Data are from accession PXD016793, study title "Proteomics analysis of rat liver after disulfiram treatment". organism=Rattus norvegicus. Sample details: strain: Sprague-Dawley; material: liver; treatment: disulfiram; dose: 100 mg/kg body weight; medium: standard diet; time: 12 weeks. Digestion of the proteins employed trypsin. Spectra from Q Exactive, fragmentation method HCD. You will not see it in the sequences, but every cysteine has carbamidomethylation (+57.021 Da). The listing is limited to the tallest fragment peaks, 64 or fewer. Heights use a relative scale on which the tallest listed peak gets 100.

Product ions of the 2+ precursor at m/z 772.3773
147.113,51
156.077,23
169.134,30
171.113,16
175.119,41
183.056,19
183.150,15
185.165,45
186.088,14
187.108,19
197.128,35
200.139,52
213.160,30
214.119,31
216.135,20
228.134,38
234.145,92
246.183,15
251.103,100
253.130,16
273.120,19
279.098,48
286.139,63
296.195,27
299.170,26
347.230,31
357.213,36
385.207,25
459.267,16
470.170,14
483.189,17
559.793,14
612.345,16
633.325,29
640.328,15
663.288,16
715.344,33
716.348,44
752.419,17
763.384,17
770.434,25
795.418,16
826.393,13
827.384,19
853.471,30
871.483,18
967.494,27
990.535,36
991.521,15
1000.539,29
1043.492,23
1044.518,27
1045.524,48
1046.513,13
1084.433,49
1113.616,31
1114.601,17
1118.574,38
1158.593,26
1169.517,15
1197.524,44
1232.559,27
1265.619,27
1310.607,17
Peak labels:
  147.113 y1 +K
  234.145 y2 +S
  347.230 y3 +L
  752.419 y6 +YEL
  853.471 y7 +T
  990.535 y8 +H
  1118.574 y10 +GA
  559.793 y10++
  633.325 y11++ +F
  279.098 b2 +DY
  483.189 b4 +FG
  1084.433 b9
  1197.524 b10 +L
  1310.607 b11 +L
  216.135 y2-H2O
  1044.518 y9-NH3
  251.103 a2
  763.384 parent-H2O++
Sequence: DYFGAHTYELLSK, 99%
Calculated monoisotopic mass: 1542.7355 Da | Error: +3.0 ppm | Share of listed intensity explained: 36% | Cleavages seen: 10 of 12 | Residues the ladder does not order: D1-Y2, Y8-E9